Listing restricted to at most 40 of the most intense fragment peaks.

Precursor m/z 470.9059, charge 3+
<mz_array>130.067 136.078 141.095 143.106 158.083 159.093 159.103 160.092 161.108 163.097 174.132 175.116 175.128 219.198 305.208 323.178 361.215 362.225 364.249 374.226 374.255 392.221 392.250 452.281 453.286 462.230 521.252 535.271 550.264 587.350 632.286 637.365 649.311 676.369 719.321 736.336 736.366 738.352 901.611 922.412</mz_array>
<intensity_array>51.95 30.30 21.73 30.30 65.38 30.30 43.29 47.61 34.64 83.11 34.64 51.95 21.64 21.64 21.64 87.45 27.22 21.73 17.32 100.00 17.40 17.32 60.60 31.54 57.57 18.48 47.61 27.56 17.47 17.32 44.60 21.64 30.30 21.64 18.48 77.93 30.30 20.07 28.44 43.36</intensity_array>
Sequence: [iTRAQ8plex]-SPWSQC[Carbamidomethyl]SVR
Confidence: 99%
PTMs: an iTRAQ 8-plex tag on the N-terminus and carbamidomethylation on C6
Chemical formula: C53[13C]7H95N18[15N]O18S
Monoisotopic mass: 1409.7028 Da
Explained intensity: 30%
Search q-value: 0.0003
Species: Felis catus
Order taken from the database: S7-V8
Interpreted peaks: imm. W (159.093) | y1 (175.116) | y3 (361.215) | a1 (364.249) | b1 (392.250) | y4 (521.252) | y5-NH3 (632.286) | y5 (649.311) | y6-NH3 (719.321) | y6 (736.336) | y7 (922.412)

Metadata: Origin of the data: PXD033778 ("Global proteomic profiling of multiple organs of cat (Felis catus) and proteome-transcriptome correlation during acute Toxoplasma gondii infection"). This one is from Felis catus. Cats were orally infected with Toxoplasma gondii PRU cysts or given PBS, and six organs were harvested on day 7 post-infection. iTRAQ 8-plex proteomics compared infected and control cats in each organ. The proteins were cleaved with trypsin. Spectrometer: TripleTOF 5600.